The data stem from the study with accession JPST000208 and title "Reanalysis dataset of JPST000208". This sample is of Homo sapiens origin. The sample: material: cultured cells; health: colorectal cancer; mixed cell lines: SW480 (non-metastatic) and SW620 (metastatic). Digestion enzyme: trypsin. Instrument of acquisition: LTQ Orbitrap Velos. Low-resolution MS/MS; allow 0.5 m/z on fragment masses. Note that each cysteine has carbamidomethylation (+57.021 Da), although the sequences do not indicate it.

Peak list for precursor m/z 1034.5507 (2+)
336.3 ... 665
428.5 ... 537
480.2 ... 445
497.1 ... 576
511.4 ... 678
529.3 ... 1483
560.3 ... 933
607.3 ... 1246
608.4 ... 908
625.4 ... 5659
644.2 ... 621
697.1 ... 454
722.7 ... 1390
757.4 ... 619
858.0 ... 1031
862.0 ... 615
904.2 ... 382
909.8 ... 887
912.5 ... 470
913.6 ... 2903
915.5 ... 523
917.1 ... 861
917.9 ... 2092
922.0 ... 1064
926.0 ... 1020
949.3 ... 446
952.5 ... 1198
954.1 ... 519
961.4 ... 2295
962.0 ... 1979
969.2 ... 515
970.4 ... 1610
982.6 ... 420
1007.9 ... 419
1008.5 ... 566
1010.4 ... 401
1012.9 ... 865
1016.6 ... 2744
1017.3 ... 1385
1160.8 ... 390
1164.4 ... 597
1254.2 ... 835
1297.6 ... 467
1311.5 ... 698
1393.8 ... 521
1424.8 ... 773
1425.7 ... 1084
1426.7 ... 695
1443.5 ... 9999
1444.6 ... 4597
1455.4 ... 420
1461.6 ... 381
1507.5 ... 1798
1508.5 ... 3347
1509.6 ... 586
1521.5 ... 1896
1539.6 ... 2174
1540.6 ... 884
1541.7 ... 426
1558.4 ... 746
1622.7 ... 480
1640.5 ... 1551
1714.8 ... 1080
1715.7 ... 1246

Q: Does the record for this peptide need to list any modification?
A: Modifications to report: none.

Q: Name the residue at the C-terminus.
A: It is lysine (K).

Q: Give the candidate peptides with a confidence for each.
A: KPQGVDPASFHFLDTPIAK (prob. 99%)

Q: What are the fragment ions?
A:
511.4: y5-18
529.3: y5
607.3: b6-18
625.4: b6
644.2: y6
757.4: y7
858.0: y16^2+
904.2: y8
922.0: y17^2+
926.0: b17^2+
961.4: b18^2+ or y18-18^2+
970.4: y18^2+
1010.4: b10-17
1164.4: b11
1311.5: b12
1424.8: b13
1425.7: y13-18
1443.5: y13
1444.6: y13 M+1
1521.5: b14-18
1539.6: b14
1540.6: b14 M+1
1622.7: b15-18
1640.5: b15
1714.8: y16
1715.7: y16 M+1

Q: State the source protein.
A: Protein naked cuticle homolog 1 (NKD1, Q969G9), residues 309 to 327.